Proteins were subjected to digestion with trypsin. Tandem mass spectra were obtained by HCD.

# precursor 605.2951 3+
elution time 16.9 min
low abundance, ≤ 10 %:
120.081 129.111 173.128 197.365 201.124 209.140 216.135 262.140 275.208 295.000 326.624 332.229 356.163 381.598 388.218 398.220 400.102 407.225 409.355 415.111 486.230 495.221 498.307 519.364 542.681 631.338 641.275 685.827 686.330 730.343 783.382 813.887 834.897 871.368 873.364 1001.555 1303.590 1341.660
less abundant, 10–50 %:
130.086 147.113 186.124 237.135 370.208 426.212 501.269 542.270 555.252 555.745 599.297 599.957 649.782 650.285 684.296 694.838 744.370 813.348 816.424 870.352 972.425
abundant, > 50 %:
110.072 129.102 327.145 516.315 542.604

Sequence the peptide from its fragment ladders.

The 3+ precursor ion, m/z 605.2951, has neutral mass 1812.863 Da.

y series, read from the C-terminus, beginning at water plus a proton (19.018):
y1 147.113: +128.095 = K
y2 275.208: +128.095 = K
y3 332.229: +57.021 = G
y5 516.315: +184.086 = a gap that may be P + S (this step gives no order)
y6 631.338: +115.023 = D
y8 816.424: +185.086 = a gap that may be A + N, or G + Q (this step gives no order)
y10 1001.555: +185.131 = a gap that may be G + K (this step gives no order)
From the final y ion to the whole peptide (MH+): 812.32 = a gap that this step does not resolve

Reading the b ions from the N-terminus, with a proton (1.007) as the start:
b2 327.145: +326.138 = a gap consistent with Y + Y
b3 426.212: +99.067 = V
b4 555.252: +129.040 = E
b5 684.296: +129.044 = E
b6 813.348: +129.052 = E
b7 870.352: +57.004 = G

Joining the ladders at b 870.352 and y 816.424: 128.10 = K

Combined: [326.138 Da]VEEEGK[185.086 Da]D[184.086 Da]GKK. These steps give only the mass of each gap.

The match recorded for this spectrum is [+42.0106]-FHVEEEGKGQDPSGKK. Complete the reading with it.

326.138: [+42.0106]-FH, 326.138 by calculation
185.086: GQ, 185.080 by calculation
184.086: PS, 184.085 by calculation
Whole peptide: calculated 1812.864 Da, measured 1812.863.

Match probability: 0.99
Explained peaks: H immonium (110.072); F immonium (120.081); y1-H2O+ (129.102); y1-NH3+ (130.086); y1+ (147.113); GK internal (186.124); HV-CO internal (209.140); HV internal (237.135); y2+ (275.208); b2+ (327.145); y3+ (332.229); PSGK internal (370.208); a3+ (398.220); b3+ (426.212); HVEE internal (495.221); y5-H2O+ (498.307); y10++ (501.269); y5+ (516.315); y15+++ (542.270); y15+++ 13C (542.604); b4+ (555.252); prec-H2O+++ (599.297); y6+ (631.338); b11-NH3++ (641.275); b11++ (649.782); b11++ 13C (650.285); b5+ (684.296); y13-H2O++ (685.827); y13-NH3++ (686.330); y13++ (694.838); y14++ (744.370); b6+ (813.348); y8+ (816.424); b7+ (870.352); y10+ (1001.555)